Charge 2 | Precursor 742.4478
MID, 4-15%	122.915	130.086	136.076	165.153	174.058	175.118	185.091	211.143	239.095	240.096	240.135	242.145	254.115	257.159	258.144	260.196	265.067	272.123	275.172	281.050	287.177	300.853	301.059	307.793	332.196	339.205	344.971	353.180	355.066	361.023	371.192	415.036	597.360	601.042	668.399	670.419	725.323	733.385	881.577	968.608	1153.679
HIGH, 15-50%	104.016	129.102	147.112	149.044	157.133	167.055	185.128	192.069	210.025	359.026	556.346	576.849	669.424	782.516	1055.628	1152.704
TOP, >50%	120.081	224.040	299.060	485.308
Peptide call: IAFPSSVLLAPLQK
Confidence: 99%
Mods: none
Formula: C71H118N16O18
Monoisotopic mass: 1482.8810 Da
Precursor error: +0.0 ppm
Intensity explained: 51%
Bond coverage: 11 of 13
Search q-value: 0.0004
Neutral mass: 1482.881 Da
Order not fixed by the main ion series: I1-A2, P11-L12
Peak annotations:
120.081 → immonium F
485.308 → y4
185.128 → b2
556.346 → y5
782.516 → y7
1152.704 → y11
147.112 → y1
1055.628 → y10
157.133 → a2
669.424 → y6
129.102 → y1-H2O
576.849 → y11 2+
968.608 → y9
130.086 → y1-NH3
185.091 → internal PS
371.192 → internal PSSV
258.144 → y2-NH3
254.115 → internal PSS-H2O
275.172 → y2
881.577 → y8
272.123 → internal PSS
597.360 → internal PSSVLL
332.196 → b3
211.143 → internal PL
257.159 → y2-H2O

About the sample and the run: The protease here was trypsin. Acquisition was done on Q Exactive HF.